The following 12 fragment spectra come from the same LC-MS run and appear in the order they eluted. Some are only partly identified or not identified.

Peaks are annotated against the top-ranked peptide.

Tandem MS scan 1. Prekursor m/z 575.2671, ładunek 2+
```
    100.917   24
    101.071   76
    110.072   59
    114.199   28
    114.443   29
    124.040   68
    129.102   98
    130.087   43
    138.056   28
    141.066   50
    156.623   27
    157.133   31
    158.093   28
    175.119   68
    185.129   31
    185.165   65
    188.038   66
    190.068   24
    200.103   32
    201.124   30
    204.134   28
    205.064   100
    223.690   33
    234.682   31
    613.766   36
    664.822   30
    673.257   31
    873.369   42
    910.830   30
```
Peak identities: none made
First choice: unassigned

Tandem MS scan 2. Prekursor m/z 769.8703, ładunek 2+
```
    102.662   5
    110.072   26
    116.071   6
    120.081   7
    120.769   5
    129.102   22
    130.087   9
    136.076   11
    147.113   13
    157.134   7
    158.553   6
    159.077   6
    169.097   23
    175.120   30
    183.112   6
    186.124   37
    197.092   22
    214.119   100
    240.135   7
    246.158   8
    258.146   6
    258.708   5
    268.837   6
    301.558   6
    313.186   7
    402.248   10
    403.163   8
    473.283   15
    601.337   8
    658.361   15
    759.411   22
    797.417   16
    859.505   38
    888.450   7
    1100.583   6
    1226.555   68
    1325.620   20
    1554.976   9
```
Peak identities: none made
First choice: unassigned

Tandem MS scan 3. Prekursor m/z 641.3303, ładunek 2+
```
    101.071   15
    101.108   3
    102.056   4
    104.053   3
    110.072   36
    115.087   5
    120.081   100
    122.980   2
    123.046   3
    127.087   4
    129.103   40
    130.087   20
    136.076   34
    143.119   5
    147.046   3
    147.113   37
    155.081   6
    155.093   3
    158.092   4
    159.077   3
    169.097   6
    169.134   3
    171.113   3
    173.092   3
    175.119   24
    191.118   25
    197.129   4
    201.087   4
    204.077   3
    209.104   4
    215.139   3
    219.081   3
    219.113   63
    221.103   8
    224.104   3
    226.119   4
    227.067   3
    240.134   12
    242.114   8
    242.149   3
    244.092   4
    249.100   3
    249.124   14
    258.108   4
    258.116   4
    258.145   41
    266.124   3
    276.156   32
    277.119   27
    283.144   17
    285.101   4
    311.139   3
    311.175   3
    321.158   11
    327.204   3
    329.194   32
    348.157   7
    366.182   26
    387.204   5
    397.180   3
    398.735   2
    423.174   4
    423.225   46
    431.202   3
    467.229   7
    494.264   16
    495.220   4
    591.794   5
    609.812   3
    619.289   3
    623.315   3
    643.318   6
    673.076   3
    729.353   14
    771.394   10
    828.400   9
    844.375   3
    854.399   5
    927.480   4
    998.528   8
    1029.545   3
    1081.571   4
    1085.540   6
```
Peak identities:
ion	m/z
y1 +R	175.119
y3 +PG	329.194
y6 +AQD	643.318
y8 +GQ	828.400
y11 +GSI	1085.540
y12(2+) +P	591.794
b2 +VP	197.129
y1-17	158.092
a2	169.134
immonium Q	101.071
First choice: VPGSIGQAQDPGR - speculative

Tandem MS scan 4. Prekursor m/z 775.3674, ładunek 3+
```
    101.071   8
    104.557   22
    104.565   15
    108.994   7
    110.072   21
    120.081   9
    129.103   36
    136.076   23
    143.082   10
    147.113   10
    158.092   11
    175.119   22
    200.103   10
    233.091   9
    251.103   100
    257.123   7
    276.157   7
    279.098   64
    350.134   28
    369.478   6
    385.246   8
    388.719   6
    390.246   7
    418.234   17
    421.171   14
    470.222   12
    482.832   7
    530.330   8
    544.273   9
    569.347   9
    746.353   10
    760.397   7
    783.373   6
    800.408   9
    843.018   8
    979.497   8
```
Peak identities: none made
First choice: unknown

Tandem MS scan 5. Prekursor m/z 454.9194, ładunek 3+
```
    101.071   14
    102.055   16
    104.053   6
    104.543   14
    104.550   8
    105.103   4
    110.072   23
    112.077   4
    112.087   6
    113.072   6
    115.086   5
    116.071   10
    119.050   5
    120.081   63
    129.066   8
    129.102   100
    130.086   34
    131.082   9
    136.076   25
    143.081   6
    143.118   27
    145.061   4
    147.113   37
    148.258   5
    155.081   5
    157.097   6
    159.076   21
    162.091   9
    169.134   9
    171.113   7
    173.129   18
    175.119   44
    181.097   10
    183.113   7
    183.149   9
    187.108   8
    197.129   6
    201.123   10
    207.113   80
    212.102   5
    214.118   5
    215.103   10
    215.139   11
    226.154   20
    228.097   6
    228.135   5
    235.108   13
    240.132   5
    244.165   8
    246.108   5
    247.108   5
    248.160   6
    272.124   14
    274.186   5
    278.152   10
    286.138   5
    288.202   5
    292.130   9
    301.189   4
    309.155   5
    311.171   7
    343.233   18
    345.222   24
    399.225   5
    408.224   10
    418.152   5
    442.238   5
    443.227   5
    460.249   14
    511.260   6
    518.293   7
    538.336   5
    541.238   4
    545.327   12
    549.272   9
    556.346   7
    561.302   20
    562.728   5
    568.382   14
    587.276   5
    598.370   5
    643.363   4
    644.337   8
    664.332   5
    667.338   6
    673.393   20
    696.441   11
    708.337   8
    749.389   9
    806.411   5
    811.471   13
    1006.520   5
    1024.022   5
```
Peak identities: none made
First choice: unassigned

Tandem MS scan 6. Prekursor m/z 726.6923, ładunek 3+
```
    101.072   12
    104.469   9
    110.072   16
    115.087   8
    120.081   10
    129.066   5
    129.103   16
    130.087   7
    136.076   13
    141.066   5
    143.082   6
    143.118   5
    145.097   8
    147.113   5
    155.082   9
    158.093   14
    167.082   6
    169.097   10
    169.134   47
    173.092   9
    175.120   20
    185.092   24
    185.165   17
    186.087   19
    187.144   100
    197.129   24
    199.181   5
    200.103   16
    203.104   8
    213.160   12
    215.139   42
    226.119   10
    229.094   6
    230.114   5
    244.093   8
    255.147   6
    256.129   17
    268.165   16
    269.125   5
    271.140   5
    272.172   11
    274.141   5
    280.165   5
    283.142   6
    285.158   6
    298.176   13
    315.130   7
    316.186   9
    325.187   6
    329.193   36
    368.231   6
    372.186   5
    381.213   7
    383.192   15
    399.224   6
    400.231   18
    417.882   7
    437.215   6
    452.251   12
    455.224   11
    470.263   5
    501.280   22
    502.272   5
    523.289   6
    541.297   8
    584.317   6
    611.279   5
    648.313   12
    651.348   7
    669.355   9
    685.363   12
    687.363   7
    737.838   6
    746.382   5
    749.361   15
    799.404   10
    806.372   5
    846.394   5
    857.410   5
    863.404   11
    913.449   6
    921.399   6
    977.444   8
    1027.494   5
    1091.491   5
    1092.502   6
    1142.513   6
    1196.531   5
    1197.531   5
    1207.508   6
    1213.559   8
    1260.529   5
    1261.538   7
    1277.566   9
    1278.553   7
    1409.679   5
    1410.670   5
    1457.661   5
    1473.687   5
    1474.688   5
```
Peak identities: none made
First choice: no reliable match

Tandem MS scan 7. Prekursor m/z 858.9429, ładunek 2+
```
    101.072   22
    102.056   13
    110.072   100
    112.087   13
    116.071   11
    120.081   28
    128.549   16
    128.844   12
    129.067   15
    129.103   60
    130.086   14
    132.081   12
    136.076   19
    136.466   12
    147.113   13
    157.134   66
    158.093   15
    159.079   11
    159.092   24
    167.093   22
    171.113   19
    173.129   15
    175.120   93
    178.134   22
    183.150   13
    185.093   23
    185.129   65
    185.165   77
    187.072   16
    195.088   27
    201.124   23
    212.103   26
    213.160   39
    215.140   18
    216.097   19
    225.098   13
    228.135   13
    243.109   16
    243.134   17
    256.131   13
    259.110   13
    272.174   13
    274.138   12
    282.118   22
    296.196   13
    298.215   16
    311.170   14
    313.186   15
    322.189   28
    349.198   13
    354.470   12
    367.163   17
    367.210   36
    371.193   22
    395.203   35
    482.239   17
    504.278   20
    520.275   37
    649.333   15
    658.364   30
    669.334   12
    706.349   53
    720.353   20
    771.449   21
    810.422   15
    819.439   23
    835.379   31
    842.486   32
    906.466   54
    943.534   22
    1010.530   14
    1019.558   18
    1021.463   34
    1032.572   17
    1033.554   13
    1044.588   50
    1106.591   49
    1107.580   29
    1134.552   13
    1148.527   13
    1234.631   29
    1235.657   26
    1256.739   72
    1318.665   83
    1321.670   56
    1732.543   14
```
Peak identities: none made
First choice: no reliable match

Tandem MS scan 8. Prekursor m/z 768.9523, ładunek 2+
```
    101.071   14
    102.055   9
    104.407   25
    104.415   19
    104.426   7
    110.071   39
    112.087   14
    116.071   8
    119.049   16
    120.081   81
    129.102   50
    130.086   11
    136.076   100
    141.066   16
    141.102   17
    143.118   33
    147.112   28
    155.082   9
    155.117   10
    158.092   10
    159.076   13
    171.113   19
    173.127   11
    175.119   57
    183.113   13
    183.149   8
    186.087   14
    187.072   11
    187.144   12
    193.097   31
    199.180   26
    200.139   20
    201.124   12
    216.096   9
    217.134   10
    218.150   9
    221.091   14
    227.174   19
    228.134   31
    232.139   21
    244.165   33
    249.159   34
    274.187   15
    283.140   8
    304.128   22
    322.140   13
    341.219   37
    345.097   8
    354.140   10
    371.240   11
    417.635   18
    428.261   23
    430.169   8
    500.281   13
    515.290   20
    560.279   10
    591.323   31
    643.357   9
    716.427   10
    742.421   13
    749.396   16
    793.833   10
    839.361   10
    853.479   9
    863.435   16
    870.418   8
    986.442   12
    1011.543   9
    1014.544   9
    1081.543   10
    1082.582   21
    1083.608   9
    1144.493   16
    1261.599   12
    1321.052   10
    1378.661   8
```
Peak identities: none made
First choice: unknown

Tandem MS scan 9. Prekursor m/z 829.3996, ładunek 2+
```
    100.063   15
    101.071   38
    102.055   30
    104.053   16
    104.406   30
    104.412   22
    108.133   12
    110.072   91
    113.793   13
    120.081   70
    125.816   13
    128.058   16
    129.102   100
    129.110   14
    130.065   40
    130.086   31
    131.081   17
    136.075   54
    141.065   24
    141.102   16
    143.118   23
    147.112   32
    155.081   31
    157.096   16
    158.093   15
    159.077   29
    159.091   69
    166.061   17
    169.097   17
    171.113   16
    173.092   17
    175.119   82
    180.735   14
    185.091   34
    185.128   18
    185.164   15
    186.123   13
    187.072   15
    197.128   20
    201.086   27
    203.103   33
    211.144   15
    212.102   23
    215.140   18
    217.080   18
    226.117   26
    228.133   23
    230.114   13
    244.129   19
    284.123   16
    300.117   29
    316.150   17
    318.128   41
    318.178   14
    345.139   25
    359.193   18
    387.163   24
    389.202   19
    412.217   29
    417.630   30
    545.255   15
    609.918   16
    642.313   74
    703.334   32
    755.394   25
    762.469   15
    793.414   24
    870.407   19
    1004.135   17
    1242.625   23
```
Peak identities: none made
First choice: unassigned

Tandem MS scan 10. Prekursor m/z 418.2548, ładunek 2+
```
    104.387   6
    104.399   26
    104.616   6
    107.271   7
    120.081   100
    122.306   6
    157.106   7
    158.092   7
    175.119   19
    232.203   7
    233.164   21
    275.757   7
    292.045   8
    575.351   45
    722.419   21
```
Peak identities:
ion	m/z
y1 +R	175.119
y5	575.351
y6 +F	722.419
y1-17	158.092
a2	233.164
immonium F	120.081
First choice: LFSSLLR - good
Mass error: -1.5 ppm; Matched intensity: 73%

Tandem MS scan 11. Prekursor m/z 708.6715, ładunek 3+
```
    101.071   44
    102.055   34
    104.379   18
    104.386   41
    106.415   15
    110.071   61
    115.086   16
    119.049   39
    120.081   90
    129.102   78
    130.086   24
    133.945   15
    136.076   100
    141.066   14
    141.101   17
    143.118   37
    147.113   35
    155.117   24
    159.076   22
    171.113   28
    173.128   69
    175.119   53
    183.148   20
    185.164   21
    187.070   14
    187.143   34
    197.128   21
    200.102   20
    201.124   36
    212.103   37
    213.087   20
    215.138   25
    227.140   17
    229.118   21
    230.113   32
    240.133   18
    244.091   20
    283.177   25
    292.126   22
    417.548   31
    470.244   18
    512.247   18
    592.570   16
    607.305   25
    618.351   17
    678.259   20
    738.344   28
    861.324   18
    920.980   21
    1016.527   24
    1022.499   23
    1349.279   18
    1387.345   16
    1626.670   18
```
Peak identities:
ion	m/z
y1 +R	175.119
y4 +SHA	470.244
y5 +H	607.305
y6 +M	738.344
y9 +NAV	1022.499
b3 +AGT	230.113
b3-18	212.103
a2	101.071
immonium H	110.071
immonium F	120.081
immonium Y	136.076
First choice: AGTVTAYQFYNAVMHSHAR - good
Mass error: -3.8 ppm; Matched intensity: 32%

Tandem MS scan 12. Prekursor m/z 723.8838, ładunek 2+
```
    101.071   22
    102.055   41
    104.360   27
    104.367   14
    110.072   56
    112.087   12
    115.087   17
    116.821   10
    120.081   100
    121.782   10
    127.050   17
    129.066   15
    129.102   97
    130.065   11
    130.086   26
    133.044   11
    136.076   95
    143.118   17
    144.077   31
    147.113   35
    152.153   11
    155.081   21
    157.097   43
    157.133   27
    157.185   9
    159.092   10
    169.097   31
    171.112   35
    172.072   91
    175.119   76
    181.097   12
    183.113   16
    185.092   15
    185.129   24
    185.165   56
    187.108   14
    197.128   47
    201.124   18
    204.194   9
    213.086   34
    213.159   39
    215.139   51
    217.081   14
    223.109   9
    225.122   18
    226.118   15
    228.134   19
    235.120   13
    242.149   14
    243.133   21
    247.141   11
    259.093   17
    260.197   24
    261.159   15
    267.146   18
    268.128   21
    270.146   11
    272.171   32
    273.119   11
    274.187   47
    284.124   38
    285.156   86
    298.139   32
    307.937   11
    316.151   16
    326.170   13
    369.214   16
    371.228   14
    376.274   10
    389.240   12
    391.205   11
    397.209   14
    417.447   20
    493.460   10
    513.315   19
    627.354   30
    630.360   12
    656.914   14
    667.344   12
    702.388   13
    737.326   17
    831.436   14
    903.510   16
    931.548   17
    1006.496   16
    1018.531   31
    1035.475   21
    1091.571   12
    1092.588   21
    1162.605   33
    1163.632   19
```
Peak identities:
ion	m/z
y1 +K	147.113
y2 +L	260.197
y3 +E	389.240
y8	931.548
y9 +C(+57.02)	1091.571
y10 +A	1162.605
b2 +NG	172.072
b3 +L	285.156
y1-18	129.102
y1-17	130.086
y3-18	371.228
b3-18	267.146
b3-17	268.128
a2	144.077
immonium E	102.055
immonium C(cam)	133.044
First choice: NGLAC(+57.02)TTNLLELK - good
Mass error: -1.2 ppm; Matched intensity: 25%

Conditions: Organism of origin: Bordetella bronchiseptica. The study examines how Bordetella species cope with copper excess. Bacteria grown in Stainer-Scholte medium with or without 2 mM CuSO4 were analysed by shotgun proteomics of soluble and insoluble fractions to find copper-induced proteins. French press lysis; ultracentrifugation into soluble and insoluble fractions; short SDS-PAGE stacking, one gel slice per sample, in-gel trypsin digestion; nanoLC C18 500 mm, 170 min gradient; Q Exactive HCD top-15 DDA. Conditions of this sample: material: cells; medium: Stainer-Scholte medium. The peptides come from proteins digested with trypsin. The mass spectrometer was Q Exactive.